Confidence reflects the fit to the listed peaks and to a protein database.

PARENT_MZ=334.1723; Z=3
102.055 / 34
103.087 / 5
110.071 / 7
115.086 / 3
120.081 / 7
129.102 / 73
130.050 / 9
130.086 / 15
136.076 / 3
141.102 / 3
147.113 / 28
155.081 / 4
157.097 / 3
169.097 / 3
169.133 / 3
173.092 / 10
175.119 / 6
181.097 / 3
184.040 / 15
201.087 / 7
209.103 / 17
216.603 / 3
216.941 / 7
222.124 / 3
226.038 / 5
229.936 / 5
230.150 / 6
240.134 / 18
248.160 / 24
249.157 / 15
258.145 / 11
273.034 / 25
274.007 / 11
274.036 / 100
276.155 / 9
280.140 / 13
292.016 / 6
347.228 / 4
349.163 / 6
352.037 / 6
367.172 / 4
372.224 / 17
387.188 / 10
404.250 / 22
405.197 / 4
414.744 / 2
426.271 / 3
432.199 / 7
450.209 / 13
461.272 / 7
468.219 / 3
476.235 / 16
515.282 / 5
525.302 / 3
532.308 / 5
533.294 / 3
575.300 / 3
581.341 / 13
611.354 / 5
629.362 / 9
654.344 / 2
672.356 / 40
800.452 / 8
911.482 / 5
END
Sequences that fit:
1. AHASTEGVTK (99%)
Formula: C41H69N13O16
Explained intensity: 40%
Backbone bonds with an ion: 8 of 9
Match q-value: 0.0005
Neutral mass: 999.495 Da
Stretches of unproven order: A1-H2
Assigned peaks: {"immonium E": 102.06, "immonium H": 110.07, "y(1)-H2O": 129.10, "y(1)-NH3": 130.09, "y(1)": 147.11, "b(2)": 209.10, "y(2)-H2O": 230.15, "y(2)": 248.16, "y(5)-H2O++": 258.15, "b(3)": 280.14, "y(3)": 347.23, "b(4)-H2O": 349.16, "b(4)": 367.17, "internal TEGV": 387.19, "y(4)": 404.25, "b(5)-H2O": 450.21, "b(5)": 468.22, "y(5)-H2O": 515.28, "y(5)": 533.29}

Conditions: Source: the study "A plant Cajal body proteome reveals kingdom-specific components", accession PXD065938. Source species: Nicotiana benthamiana. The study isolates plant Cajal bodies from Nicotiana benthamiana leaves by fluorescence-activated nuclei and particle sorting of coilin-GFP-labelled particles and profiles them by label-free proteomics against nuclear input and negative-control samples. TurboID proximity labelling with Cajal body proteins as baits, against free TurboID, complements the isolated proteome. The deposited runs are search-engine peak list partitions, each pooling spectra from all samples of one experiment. Protease: trypsin. Note that fragments of known charge are reported as if singly charged.